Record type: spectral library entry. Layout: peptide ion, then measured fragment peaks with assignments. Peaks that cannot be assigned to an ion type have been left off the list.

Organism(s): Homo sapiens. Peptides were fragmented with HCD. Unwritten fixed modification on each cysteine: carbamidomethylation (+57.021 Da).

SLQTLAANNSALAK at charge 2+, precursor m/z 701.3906
pico 129.103 intens. 20 "y1-H2O"; pico 130.087 intens. 9 "y1-NH3";
pico 147.113 intens. 14 "y1"; pico 173.129 intens. 70 "a2";
pico 187.145 intens. 9 "internal TL-CO"; pico 197.129 intens. 4 "internal TL-H2O";
pico 200.140 intens. 4 "y2-H2O"; pico 201.124 intens. 32 "b2";
pico 212.104 intens. 44 "internal QT-H2O"; pico 215.139 intens. 8 "internal TL";
pico 218.150 intens. 26 "y2"; pico 230.114 intens. 18 "internal QT";
pico 242.151 intens. 10 "internal LQ"; pico 286.179 intens. 3 "internal TLA";
pico 300.130 intens. 3 "internal ANN"; pico 325.188 intens. 19 "internal LQT-H2O";
pico 329.182 intens. 11 "b3"; pico 331.234 intens. 22 "y3";
pico 343.199 intens. 4 "internal LQT"; pico 386.202 intens. 3 "y8-NH3²⁺";
pico 387.164 intens. 4 "internal ANNS"; pico 402.270 intens. 16 "y4";
pico 412.220 intens. 33 "b4-H2O"; pico 430.231 intens. 13 "b4";
pico 471.293 intens. 4 "y5-H2O"; pico 489.301 intens. 12 "y5";
pico 525.305 intens. 15 "b5-H2O"; pico 592.324 intens. 17 "y12-H2O²⁺";
pico 596.344 intens. 9 "b6-H2O"; pico 603.347 intens. 11 "y6";
pico 717.387 intens. 33 "y7"; pico 788.427 intens. 66 "y8";
pico 859.465 intens. 100 "y9"; pico 972.549 intens. 31 "y10";
pico 1073.599 intens. 37 "y11"
Posterior probability: 0.99

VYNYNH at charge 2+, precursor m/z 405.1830
pico 110.072 intens. 39 "imm. H"; pico 136.076 intens. 100 "imm. Y";
pico 156.076 intens. 38 "y1"; pico 235.144 intens. 35 "a2";
pico 250.119 intens. 6 "internal YN-CO"; pico 252.109 intens. 7 "y2-H2O";
pico 253.093 intens. 11 "y2-NH3"; pico 263.139 intens. 2 "b2";
pico 270.120 intens. 19 "y2"; pico 278.113 intens. 14 "internal YN";
pico 392.156 intens. 4 "internal NYN"; pico 416.158 intens. 2 "y3-NH3";
pico 433.182 intens. 8 "y3"; pico 530.200 intens. 8 "y4-NH3";
pico 547.226 intens. 12 "y4"; pico 693.260 intens. 2 "y5-NH3";
pico 710.288 intens. 7 "y5"
Posterior probability: 0.98

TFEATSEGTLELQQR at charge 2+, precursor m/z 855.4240
pico 120.081 intens. 23 "imm. F"; pico 173.092 intens. 5 "internal AT";
pico 175.120 intens. 10 "y1"; pico 221.130 intens. 100 "a2";
pico 249.125 intens. 47 "b2"; pico 277.120 intens. 23 "internal FE";
pico 303.180 intens. 9 "y2"; pico 348.158 intens. 5 "internal FEA";
pico 378.168 intens. 17 "b3"; pico 431.241 intens. 30 "y3";
pico 449.207 intens. 4 "b4"; pico 544.323 intens. 48 "y4";
pico 673.365 intens. 37 "y5"; pico 786.454 intens. 33 "y6";
pico 887.500 intens. 22 "y7"; pico 944.521 intens. 86 "y8";
pico 1073.568 intens. 27 "y9"; pico 1160.600 intens. 34 "y10";
pico 1261.640 intens. 30 "y11"; pico 1332.683 intens. 9 "y12"
Posterior probability: 0.99

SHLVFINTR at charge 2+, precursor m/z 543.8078
pico 110.072 intens. 8 "imm. H"; pico 120.081 intens. 2 "imm. F";
pico 158.093 intens. 2 "y1-NH3"; pico 175.119 intens. 6 "y1";
pico 185.166 intens. 1 "internal LV-CO"; pico 197.104 intens. 9 "a2";
pico 207.088 intens. 9 "b2-H2O"; pico 213.161 intens. 1 "internal LV";
pico 216.100 intens. 1 "internal NT"; pico 223.156 intens. 3 "internal HL-CO";
pico 225.099 intens. 100 "b2"; pico 228.135 intens. 1 "internal IN";
pico 233.164 intens. 1 "internal FI-CO"; pico 247.144 intens. 2 "internal VF";
pico 251.151 intens. 5 "internal HL"; pico 259.140 intens. 2 "y2-NH3";
pico 261.159 intens. 1 "internal FI"; pico 276.167 intens. 3 "y2";
pico 320.172 intens. 11 "b3-H2O"; pico 338.183 intens. 43 "b3";
pico 360.230 intens. 4 "internal LVF"; pico 373.184 intens. 6 "y3-NH3";
pico 375.205 intens. 1 "internal FIN"; pico 390.211 intens. 5 "y3";
pico 409.256 intens. 2 "a4"; pico 437.252 intens. 4 "b4";
pico 486.268 intens. 2 "y4-NH3"; pico 500.292 intens. 3 "y8²⁺";
pico 503.295 intens. 9 "y4"; pico 584.320 intens. 1 "b5";
pico 633.336 intens. 3 "y5-NH3"; pico 650.364 intens. 38 "y5";
pico 731.420 intens. 1 "y6-H2O"; pico 732.407 intens. 2 "y6-NH3";
pico 749.432 intens. 66 "y6"; pico 845.493 intens. 3 "y7-NH3";
pico 862.517 intens. 71 "y7"
Posterior probability: 0.99

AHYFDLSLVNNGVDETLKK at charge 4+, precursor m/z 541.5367
pico 110.072 intens. 12 "imm. H"; pico 120.081 intens. 9 "imm. F";
pico 129.103 intens. 30 "y1-H2O"; pico 130.087 intens. 10 "y1-NH3";
pico 136.076 intens. 10 "imm. Y"; pico 147.114 intens. 16 "y1";
pico 173.130 intens. 41 "internal LS-CO"; pico 181.109 intens. 9 "a2";
pico 185.166 intens. 22 "internal LV-CO"; pico 201.125 intens. 28 "internal LS";
pico 209.105 intens. 60 "b2"; pico 213.161 intens. 10 "internal LV";
pico 214.120 intens. 17 "internal VN"; pico 229.095 intens. 15 "internal NN";
pico 245.078 intens. 3 "internal DE"; pico 275.208 intens. 15 "y2";
pico 286.116 intens. 8 "internal NNG"; pico 301.132 intens. 3 "internal HY";
pico 346.126 intens. 4 "internal DET"; pico 354.157 intens. 3 "b3-H2O";
pico 372.169 intens. 43 "b3"; pico 385.185 intens. 4 "internal VNNG";
pico 388.293 intens. 8 "y3"; pico 417.696 intens. 4 "b7²⁺";
pico 426.168 intens. 7 "internal YFD"; pico 445.255 intens. 11 "y8²⁺";
pico 489.343 intens. 12 "y4"; pico 493.764 intens. 6 "y9-NH3²⁺";
pico 502.278 intens. 25 "y9²⁺"; pico 519.240 intens. 12 "b4";
pico 550.292 intens. 4 "y10-H2O²⁺"; pico 550.787 intens. 30 "y10-NH3²⁺";
pico 559.300 intens. 65 "y10²⁺"; pico 563.229 intens. 10 "internal HYFD";
pico 599.826 intens. 7 "y11-H2O²⁺"; pico 600.318 intens. 15 "y11-NH3²⁺";
pico 608.834 intens. 100 "y11²⁺"; pico 616.257 intens. 8 "b5-H2O";
pico 618.386 intens. 21 "y5"; pico 634.266 intens. 93 "b5";
pico 665.377 intens. 34 "y12²⁺"; pico 700.384 intens. 3 "y13-NH3²⁺";
pico 708.891 intens. 21 "y13²⁺"; pico 709.397 intens. 24 "y13²⁺+i";
pico 715.399 intens. 7 "y6-H2O"; pico 719.359 intens. 11 "a6";
pico 733.413 intens. 61 "y6"; pico 747.350 intens. 50 "b6";
pico 816.371 intens. 59 "b7-H2O"; pico 832.481 intens. 14 "y7";
pico 834.381 intens. 26 "b7"; pico 889.502 intens. 43 "y8";
pico 929.462 intens. 16 "b8-H2O"; pico 947.463 intens. 8 "b8";
pico 986.522 intens. 9 "y9-NH3"; pico 1003.548 intens. 33 "y9";
pico 1100.568 intens. 14 "y10-NH3"; pico 1117.594 intens. 33 "y10"
Posterior probability: 0.99

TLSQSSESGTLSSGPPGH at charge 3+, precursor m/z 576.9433
pico 110.072 intens. 7 "imm. H"; pico 127.088 intens. 6 "internal GP-CO";
pico 147.077 intens. 5 "internal SS-CO"; pico 155.082 intens. 7 "internal GP";
pico 156.078 intens. 23 "y1"; pico 157.062 intens. 4 "internal SS-H2O";
pico 173.129 intens. 4 "internal LS-CO"; pico 175.073 intens. 6 "internal SS";
pico 183.114 intens. 2 "internal LS-H2O"; pico 187.145 intens. 100 "a2";
pico 198.088 intens. 4 "internal SQ-H2O"; pico 201.124 intens. 6 "internal LS";
pico 204.107 intens. 9 "y4²⁺"; pico 213.100 intens. 5 "y2";
pico 215.140 intens. 42 "b2"; pico 216.099 intens. 22 "internal SQ";
pico 228.099 intens. 6 "internal SGT-H2O"; pico 232.618 intens. 2 "y5²⁺";
pico 242.115 intens. 2 "internal SGP"; pico 246.110 intens. 2 "internal SGT";
pico 252.136 intens. 5 "internal GPP"; pico 267.131 intens. 4 "y6-H2O²⁺";
pico 276.134 intens. 4 "y6²⁺"; pico 286.105 intens. 5 "internal SSE-H2O";
pico 302.172 intens. 7 "b3"; pico 303.132 intens. 5 "internal SQS";
pico 304.114 intens. 2 "internal SSE"; pico 309.157 intens. 2 "internal GPPG";
pico 310.153 intens. 31 "y3"; pico 319.650 intens. 2 "y7²⁺";
pico 407.206 intens. 92 "y4"; pico 412.222 intens. 7 "b4-H2O";
pico 430.236 intens. 2 "b4"; pico 446.219 intens. 6 "y10-H2O²⁺";
pico 464.228 intens. 66 "y5"; pico 499.258 intens. 2 "b5-H2O";
pico 517.266 intens. 6 "b5"; pico 533.247 intens. 7 "y6-H2O";
pico 551.260 intens. 59 "y6"; pico 620.281 intens. 8 "y7-H2O";
pico 638.293 intens. 92 "y7"; pico 641.288 intens. 3 "y14-H2O²⁺";
pico 715.334 intens. 6 "b7-H2O"; pico 751.378 intens. 18 "y8";
pico 820.375 intens. 4 "b8"; pico 849.397 intens. 2 "a9";
pico 852.430 intens. 4 "y9"; pico 859.378 intens. 9 "b9-H2O";
pico 877.391 intens. 8 "b9"; pico 891.431 intens. 5 "y10-H2O";
pico 909.451 intens. 4 "y10"; pico 960.431 intens. 31 "b10-H2O";
pico 978.451 intens. 18 "b10"; pico 996.478 intens. 6 "y11";
pico 1073.516 intens. 2 "b11-H2O"; pico 1194.544 intens. 2 "y13-H2O";
pico 1281.574 intens. 5 "y14-H2O"; pico 1299.595 intens. 2 "y14"
Posterior probability: 0.99